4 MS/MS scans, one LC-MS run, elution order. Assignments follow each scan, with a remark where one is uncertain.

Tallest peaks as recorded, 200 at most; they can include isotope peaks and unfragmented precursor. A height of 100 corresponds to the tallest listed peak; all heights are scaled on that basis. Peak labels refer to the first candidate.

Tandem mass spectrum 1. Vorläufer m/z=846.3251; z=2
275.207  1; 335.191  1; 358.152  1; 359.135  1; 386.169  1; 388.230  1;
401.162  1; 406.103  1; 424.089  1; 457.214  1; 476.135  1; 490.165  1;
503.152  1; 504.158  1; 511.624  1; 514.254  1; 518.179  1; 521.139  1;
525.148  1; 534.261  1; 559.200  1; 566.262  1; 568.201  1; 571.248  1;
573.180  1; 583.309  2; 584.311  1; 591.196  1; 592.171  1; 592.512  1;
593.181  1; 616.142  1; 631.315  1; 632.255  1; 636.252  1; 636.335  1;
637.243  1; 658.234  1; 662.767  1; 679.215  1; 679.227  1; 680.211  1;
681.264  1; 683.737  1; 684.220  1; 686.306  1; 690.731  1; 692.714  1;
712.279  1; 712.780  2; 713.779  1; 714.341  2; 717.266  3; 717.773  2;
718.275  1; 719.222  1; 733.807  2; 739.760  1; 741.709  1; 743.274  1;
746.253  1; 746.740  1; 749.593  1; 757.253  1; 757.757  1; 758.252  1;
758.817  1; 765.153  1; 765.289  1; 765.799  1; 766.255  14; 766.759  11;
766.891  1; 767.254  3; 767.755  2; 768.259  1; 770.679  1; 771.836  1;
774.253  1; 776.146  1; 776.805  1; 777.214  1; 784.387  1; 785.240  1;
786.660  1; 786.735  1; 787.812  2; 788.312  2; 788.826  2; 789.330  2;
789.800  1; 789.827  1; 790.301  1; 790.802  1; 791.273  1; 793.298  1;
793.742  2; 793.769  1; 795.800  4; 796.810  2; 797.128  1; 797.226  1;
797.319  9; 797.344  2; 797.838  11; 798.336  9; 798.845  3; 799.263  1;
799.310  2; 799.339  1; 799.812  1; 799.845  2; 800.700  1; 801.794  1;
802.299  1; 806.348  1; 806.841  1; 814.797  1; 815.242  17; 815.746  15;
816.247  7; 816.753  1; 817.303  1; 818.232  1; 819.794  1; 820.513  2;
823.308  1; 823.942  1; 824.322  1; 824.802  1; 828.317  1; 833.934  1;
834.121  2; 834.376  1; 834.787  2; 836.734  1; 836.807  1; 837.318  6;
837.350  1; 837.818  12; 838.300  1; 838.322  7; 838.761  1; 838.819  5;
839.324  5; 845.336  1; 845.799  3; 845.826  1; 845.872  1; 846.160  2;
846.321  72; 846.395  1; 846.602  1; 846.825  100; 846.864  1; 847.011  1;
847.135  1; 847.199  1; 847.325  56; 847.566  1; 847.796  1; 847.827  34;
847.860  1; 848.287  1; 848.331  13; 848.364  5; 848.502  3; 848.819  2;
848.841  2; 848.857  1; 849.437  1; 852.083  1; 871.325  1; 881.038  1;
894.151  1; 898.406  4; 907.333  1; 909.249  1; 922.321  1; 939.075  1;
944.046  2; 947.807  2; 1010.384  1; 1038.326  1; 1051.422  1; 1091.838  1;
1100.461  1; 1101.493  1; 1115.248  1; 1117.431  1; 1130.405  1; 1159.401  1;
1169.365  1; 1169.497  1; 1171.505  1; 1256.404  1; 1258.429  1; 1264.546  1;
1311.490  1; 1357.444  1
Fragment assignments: [(335.191, "y3"), (406.103, "b3"), (521.139, "b4"), (583.309, "y5"), (584.311, "y5 isotope"), (592.171, "b5"), (636.335, "y6-18"), (679.215, "b6"), (679.227, "b12(2+)"), (795.800, "y14(2+)"), (797.344, "prec-98(2+)"), (837.318, "prec-18(2+)"), (837.818, "prec-17(2+)"), (838.322, "prec-17(2+) isotope"), (838.819, "prec-17(2+) 2nd isotope"), (839.324, "prec-17(2+) 3rd isotope"), (846.321, "prec(2+)"), (846.825, "prec(2+) isotope"), (898.406, "y8"), (909.249, "b8"), (1100.461, "y10"), (1171.505, "y11"), (1256.404, "b11"), (1357.444, "b12")]
Peptide: THS[Phospho]DASDDEAFTTSK
Conf.: 0.50
Other candidates: T[Phospho]HSDASDDEAFTTSK - 0.45
Localization is not certain.
Protein: Rho GTPase-activating protein 5 (ARHGAP5, Q13017)
Residues: 1171-1185
Taxon: Homo sapiens

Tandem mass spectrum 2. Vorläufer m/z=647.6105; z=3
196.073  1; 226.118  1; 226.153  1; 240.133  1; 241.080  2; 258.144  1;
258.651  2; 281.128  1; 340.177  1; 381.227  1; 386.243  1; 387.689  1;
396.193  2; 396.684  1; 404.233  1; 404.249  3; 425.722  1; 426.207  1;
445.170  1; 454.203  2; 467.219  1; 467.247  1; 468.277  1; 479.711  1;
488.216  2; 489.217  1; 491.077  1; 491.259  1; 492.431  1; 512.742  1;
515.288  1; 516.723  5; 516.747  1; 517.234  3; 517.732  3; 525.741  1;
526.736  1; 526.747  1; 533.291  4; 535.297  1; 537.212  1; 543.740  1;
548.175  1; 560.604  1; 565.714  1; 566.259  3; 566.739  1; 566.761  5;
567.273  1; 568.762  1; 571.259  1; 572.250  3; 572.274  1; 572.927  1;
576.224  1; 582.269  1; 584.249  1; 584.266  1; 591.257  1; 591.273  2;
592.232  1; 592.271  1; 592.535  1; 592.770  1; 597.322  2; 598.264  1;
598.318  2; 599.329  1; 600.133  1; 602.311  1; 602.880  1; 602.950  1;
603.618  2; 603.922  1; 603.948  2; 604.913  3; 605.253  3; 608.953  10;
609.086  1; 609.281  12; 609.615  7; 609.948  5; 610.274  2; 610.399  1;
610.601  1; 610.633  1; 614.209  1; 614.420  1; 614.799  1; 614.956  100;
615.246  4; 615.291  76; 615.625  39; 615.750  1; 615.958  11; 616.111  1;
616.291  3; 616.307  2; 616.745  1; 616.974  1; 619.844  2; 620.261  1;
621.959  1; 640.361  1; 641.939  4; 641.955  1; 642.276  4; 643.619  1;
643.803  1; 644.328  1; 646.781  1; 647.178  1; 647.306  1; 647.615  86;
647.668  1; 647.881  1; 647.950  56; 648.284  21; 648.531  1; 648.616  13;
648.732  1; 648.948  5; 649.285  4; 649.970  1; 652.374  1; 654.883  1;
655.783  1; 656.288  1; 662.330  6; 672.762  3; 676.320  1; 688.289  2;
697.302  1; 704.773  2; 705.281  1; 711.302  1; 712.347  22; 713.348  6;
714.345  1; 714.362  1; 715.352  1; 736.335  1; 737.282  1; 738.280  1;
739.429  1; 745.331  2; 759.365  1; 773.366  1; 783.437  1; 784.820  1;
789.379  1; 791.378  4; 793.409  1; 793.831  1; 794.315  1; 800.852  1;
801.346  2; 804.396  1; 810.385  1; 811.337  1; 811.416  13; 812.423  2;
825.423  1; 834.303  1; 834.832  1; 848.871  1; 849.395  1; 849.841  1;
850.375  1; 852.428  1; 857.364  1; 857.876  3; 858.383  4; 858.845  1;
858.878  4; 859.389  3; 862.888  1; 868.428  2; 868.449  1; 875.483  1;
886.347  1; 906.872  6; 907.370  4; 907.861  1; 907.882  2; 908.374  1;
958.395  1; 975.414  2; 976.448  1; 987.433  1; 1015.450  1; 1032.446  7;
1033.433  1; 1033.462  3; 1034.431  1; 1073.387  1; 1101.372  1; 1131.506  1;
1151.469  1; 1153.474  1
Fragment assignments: [(258.144, "y5-18(2+)"), (396.193, "y7(2+)"), (445.170, "b7-18(2+)"), (515.288, "y5-18"), (526.736, "b9-98(2+)"), (533.291, "y5"), (566.259, "y10(2+)"), (591.257, "b10-98(2+)"), (614.956, "prec-98(3+)"), (615.291, "prec-98(3+) isotope"), (615.625, "prec-98(3+) 2nd isotope"), (615.958, "prec-98(3+) 3rd isotope"), (641.939, "prec-17(3+)"), (642.276, "prec-17(3+) isotope"), (644.328, "y6-18"), (655.783, "b11-98(2+)"), (662.330, "y6"), (704.773, "b11(2+)"), (773.366, "y7-18"), (791.378, "y7"), (848.871, "b15-98(2+)"), (1131.506, "y10")]
Peptide: VHFC[Carbamidomethyl]S[Phospho]VPENEEDASLK
Conf.: 0.90
Bonds covered: 4 of 15
Protein: Protein Shroom3 (SHROOM3, Q8TF72)
Residues: 557-572
Taxon: Homo sapiens

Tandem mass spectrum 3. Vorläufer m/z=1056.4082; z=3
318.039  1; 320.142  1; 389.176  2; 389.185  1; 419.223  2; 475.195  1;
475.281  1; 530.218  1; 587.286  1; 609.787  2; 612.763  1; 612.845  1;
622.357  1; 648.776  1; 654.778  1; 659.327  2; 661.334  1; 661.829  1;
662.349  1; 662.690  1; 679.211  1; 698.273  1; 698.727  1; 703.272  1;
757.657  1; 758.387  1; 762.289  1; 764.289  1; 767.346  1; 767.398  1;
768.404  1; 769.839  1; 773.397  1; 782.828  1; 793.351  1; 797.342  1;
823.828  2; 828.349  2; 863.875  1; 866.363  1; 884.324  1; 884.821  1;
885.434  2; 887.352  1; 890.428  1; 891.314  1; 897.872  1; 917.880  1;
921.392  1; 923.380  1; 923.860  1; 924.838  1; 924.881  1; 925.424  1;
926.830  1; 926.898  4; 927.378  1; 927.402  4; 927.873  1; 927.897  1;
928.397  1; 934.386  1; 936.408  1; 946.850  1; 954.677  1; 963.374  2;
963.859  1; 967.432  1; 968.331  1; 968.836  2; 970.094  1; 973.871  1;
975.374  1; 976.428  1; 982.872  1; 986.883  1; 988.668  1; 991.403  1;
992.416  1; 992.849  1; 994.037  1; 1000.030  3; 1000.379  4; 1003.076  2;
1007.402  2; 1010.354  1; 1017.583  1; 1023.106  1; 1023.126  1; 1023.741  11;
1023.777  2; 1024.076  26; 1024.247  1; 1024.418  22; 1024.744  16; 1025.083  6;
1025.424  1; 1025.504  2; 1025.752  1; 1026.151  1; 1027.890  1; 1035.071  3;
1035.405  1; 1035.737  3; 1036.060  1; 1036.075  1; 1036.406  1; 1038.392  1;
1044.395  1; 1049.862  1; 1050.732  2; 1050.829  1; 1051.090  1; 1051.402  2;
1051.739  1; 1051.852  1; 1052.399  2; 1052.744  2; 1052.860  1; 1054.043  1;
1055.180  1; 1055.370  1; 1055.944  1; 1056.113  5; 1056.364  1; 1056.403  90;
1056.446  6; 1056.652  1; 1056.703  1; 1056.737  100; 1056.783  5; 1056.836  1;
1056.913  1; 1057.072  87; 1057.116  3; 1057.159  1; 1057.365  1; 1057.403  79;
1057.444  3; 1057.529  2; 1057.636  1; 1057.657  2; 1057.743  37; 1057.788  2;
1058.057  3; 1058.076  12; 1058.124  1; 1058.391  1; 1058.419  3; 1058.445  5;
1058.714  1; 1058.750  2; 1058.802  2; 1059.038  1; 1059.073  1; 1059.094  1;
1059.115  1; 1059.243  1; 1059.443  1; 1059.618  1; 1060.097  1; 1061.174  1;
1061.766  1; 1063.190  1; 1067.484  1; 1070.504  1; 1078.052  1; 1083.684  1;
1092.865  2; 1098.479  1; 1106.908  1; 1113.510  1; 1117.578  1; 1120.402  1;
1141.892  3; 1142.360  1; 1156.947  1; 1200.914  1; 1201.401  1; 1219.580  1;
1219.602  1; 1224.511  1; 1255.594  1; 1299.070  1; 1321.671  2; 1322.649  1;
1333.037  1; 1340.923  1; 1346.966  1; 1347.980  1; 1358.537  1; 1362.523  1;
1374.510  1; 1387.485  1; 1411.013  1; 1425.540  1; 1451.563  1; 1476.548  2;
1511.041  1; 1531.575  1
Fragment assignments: [(389.185, "b4"), (475.281, "y4"), (648.776, "y11-98(2+)"), (659.327, "b7"), (762.289, "y12(2+)"), (767.398, "y6"), (768.404, "y6 isotope"), (884.324, "y14(2+)"), (884.821, "y14(2+) isotope"), (885.434, "b9"), (887.352, "b16(2+)"), (925.424, "b10-17"), (1000.379, "y16-98(2+)"), (1023.741, "prec-98(3+)"), (1024.076, "prec-98(3+) isotope"), (1024.418, "prec-98(3+) 2nd isotope"), (1024.744, "prec-98(3+) 3rd isotope"), (1035.071, "prec-64(3+)"), (1035.405, "prec-64(3+) isotope"), (1035.737, "prec-64(3+) 2nd isotope"), (1036.075, "prec-64(3+) 3rd isotope"), (1050.732, "prec-17(3+)"), (1056.403, "prec(3+)"), (1070.504, "b11"), (1092.865, "b19(2+)"), (1098.479, "y9"), (1141.892, "y18(2+)"), (1200.914, "b21(2+)"), (1346.966, "b23(2+)"), (1411.013, "b24(2+)"), (1425.540, "y24(2+)"), (1511.041, "b26(2+)")]
Peptide: GLM[Oxidation]AGGRPEGQYS[Phospho]EDEDT[Phospho]DTDEYKEAK
Conf.: 0.60
Other candidates: GLM[Oxidation]AGGRPEGQY[Phospho]SEDEDT[Phospho]DTDEYKEAK - 0.15; GLM[Oxidation]AGGRPEGQYS[Phospho]EDEDTDT[Phospho]DEYKEAK - 0.10
Localization is not certain.
Protein: Chaperone Ric-8A (RIC8A, Q9NPQ8)
Residues: 424-450
Taxon: Homo sapiens

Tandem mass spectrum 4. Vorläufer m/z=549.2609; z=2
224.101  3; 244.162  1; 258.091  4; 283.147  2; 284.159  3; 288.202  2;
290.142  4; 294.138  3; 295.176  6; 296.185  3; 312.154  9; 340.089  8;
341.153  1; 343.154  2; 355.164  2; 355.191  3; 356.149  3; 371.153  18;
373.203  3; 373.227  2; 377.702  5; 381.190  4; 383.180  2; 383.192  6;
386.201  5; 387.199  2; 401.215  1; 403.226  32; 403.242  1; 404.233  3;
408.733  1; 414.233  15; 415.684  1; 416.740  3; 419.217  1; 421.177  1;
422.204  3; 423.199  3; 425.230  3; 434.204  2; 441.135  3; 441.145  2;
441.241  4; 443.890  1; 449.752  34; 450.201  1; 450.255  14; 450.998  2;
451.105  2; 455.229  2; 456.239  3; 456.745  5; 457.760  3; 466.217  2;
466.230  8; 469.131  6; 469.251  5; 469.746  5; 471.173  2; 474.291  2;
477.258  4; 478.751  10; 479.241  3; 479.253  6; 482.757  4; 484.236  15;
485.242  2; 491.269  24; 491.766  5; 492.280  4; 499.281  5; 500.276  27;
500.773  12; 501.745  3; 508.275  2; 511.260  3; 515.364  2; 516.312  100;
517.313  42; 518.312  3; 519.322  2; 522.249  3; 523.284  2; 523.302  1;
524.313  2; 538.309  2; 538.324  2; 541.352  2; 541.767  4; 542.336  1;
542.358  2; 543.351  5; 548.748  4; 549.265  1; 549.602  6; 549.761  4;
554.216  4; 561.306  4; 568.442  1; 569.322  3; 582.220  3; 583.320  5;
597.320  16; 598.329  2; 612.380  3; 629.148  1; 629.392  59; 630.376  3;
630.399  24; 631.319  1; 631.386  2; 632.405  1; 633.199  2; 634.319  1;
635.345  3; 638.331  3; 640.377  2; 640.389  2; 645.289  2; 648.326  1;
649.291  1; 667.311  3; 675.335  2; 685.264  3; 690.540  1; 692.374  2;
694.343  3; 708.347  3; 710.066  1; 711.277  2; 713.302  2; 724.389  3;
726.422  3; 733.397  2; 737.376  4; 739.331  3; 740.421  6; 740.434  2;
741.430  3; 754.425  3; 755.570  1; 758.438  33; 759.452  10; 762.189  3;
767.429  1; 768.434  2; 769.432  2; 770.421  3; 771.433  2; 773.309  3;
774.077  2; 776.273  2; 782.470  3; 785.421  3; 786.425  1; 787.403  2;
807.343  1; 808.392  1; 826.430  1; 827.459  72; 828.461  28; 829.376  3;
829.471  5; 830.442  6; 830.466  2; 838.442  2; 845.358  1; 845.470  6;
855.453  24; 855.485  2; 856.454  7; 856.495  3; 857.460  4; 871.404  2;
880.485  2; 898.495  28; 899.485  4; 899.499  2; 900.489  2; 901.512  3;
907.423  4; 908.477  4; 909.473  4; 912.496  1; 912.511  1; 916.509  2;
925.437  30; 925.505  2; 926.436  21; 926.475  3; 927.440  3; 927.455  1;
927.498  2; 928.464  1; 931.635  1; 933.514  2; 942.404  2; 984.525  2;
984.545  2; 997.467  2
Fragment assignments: [(290.142, "y2"), (340.089, "b3"), (371.153, "b4-98"), (386.201, "y3-17"), (403.226, "y3"), (404.233, "y3 isotope"), (414.233, "y7-98(2+)"), (441.135, "a4"), (449.752, "y8-98(2+)"), (450.255, "y8-98(2+) isotope"), (469.131, "b4"), (484.236, "b5-98"), (485.242, "b5-98 isotope"), (499.281, "y4-17"), (500.276, "prec-98(2+)"), (516.312, "y4"), (517.313, "y4 isotope"), (518.312, "y4 2nd isotope"), (549.265, "prec(2+)"), (554.216, "a5"), (582.220, "b5"), (597.320, "b6-98"), (629.392, "y5"), (630.399, "y5 isotope"), (740.421, "y6-18"), (741.430, "y6-18 isotope"), (758.438, "y6"), (808.392, "b7"), (827.459, "y7-98"), (828.461, "y7-98 isotope"), (829.471, "y7-98 2nd isotope"), (898.495, "y8-98"), (899.499, "y8-98 isotope"), (907.423, "y7-18"), (925.437, "y7"), (926.436, "y7 isotope"), (927.440, "y7 2nd isotope")]
Peptide: TAS[Phospho]ELLLDR
Conf.: 0.99
Bonds covered: 6 of 8
Protein: Piezo-type mechanosensitive ion channel component 1 (PIEZO1, Q92508)
Residues: 1644-1652
Taxon: Homo sapiens

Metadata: The analysed material came from Homo sapiens. Proteins were subjected to digestion with trypsin. Measurements were performed with autoflex as the instrument.